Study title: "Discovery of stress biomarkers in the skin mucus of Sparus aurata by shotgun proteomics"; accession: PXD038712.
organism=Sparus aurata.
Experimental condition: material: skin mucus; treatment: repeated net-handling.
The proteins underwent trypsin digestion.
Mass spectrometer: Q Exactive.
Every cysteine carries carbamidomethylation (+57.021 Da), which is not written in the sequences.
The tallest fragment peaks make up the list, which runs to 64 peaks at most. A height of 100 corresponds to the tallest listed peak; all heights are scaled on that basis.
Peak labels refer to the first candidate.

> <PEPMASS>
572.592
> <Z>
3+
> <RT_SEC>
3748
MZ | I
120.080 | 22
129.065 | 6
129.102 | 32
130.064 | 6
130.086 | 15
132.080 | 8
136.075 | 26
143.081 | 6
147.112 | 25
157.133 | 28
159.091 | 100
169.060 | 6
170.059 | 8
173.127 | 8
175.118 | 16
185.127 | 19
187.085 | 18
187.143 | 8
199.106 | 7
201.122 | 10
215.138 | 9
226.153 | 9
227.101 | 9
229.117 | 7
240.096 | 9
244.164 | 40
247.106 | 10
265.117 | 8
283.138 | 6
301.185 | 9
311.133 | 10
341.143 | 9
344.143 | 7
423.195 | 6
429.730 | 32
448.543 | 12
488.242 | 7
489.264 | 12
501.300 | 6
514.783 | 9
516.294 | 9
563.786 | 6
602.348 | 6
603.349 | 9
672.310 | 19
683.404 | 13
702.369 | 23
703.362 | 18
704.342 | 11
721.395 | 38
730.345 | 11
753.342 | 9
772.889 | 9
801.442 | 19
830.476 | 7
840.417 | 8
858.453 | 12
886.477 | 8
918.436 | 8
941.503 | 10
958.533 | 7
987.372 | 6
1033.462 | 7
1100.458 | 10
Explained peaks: 147.11 is y(1) +K | 244.16 is y(2) +P | 501.30 is y(5) +SGL | 703.36 is y(7) +SD | 840.42 is y(8) +H | 672.31 is y(12)(2+) | 448.54 is y(12)(3+) | 129.10 is y(1)-H2O | 130.09 is y(1)-NH3 | 226.15 is y(2)-H2O | 169.06 is b(2)-H2O | 341.14 is internal PEN | 136.08 is Imm-Y | 159.09 is Imm-W
Plausible peptides:
* EGWPENYHSDSGLPK (very high, 99%)
Mods: none
Calculated mass: 1714.7587 Da
Backbone bonds with an ion: 6 of 14
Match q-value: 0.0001
Protein: Clustered mitochondria protein homolog (si:ch211-166a6.5, A0A671VX12)
Position in protein: 603-617
Taxon: Sparus aurata
Precursor neutral mass: 1714.754 Da